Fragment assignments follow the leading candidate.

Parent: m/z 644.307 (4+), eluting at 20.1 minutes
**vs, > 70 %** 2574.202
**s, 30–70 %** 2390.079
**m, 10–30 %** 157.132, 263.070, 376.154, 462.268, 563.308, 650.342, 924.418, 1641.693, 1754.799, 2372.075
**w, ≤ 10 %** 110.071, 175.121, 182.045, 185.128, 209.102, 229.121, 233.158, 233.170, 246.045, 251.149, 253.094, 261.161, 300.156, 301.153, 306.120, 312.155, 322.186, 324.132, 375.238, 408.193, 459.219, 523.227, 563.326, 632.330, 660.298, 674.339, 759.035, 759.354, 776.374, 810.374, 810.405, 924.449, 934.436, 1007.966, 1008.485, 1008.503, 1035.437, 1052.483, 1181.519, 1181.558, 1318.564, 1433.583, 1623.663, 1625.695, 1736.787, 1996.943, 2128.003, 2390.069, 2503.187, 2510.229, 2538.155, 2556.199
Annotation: y1+ = 175.121, y3+ = 375.238, y4+ = 462.268, y5+ = 563.308, y6+ = 650.342, y7+ = 810.374, y8+ = 924.418, y9+ = 1052.483, y10+ = 1181.519, y11+ = 1318.564, y12+ = 1433.583, y14+ = 1641.693, y15+ = 1754.799, y16++ = 934.436, y17++ = 1007.966, y18+ = 2128.003, y19+++ = 759.035, y20+ = 2390.079, y21+ = 2503.187, b2+ = 185.128, b3+ = 300.156, y6-H2O+ = 632.330, y9-NH3+ = 1035.437, y14-H2O+ = 1623.663, y15-H2O+ = 1736.787, y17-H2O+ = 1996.943, y20-H2O+ = 2372.075, a2+ = 157.132, parent+ = 2574.202, int(HA) = 209.102, int(LH) = 251.149, int(DH) = 253.094, int(LF) = 261.161, int(DM[Oxidation]) = 263.070, int(LHA) = 322.186, int(LDM[Oxidation]) = 376.154, int(M[Oxidation]LF) = 408.193, H immonium = 110.071
Sequences that fit:
- ALDM[Oxidation]LFILHADHEQNC[Carbamidomethyl]STSTVR (99%)
PTMs: oxidation on M4 and carbamidomethylation on C16; Elemental formula: C108H172N32O37S2; Theoretical neutral mass: 2573.2003 Da; Share of listed intensity explained: 81%; Backbone bonds with an ion: 19 of 21; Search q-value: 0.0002; Observed mass: 2573.199 Da; Order not shown by the fragments: H9-A10, T20-V21

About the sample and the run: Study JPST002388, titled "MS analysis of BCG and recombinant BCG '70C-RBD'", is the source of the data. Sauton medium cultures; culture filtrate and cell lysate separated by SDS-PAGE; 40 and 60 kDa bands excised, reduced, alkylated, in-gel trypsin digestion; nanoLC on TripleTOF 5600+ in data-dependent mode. The sample: organism: Mycobacterium bovis BCG; medium: Sauton medium; extract: SDS-PAGE gel band, in-gel trypsin digest. Proteins were digested with trypsin. Acquired on TripleTOF 5600.